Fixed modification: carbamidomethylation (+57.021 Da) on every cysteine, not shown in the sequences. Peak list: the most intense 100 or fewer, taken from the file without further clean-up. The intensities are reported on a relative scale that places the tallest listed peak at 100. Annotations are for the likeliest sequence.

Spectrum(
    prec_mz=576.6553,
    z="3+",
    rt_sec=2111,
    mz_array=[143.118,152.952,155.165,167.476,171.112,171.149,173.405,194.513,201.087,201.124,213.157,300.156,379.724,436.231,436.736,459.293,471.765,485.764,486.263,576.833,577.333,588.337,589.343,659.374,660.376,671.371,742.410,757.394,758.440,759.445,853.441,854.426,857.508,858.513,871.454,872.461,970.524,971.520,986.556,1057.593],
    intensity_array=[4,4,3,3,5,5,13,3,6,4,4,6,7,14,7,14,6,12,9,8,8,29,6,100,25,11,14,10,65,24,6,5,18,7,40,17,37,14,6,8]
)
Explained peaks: 659.37 (y6), 758.44 (y7), 871.45 (b8), 970.52 (b9), 588.34 (y5), 660.38 (y6 isotope), 759.45 (y7 isotope), 857.51 (y8), 872.46 (b8 isotope), 436.23 (b8^2+), 459.29 (y4), 742.41 (b7), 971.52 (b9 isotope), 485.76 (b9^2+), 671.37 (b6), 486.26 (b9^2+ isotope), 1057.59 (y10), 436.74 (b8^2+ isotope), 858.51 (y8 isotope), 379.72 (y7^2+), 300.16 (int VAE), 853.44 (b8-18), 986.56 (y9), 589.34 (y5 isotope), 201.09 (int AE), 171.11 (int VA), 854.43 (b8-17), 201.12 (a2), 143.12 (int VA-28)
Sequence: LDKQSVAEVVAELQAK
Probability correct: 0.90
Modifications: none
Elemental formula: C75H130N20O26
Species: Ferrimicrobium acidiphilum
Measured neutral mass: 1726.944 Da
Residues whose order the peaks leave open: L1-V6, L13-K16

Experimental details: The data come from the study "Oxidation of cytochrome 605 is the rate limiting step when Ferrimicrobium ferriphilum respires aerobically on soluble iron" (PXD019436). Derived from Ferrimicrobium acidiphilum DSM 19497. The sample: strain: DSM 19497; material: cells. The digesting enzyme was trypsin. The instrument was Orbitrap Fusion, and the fragmentation method was HCD.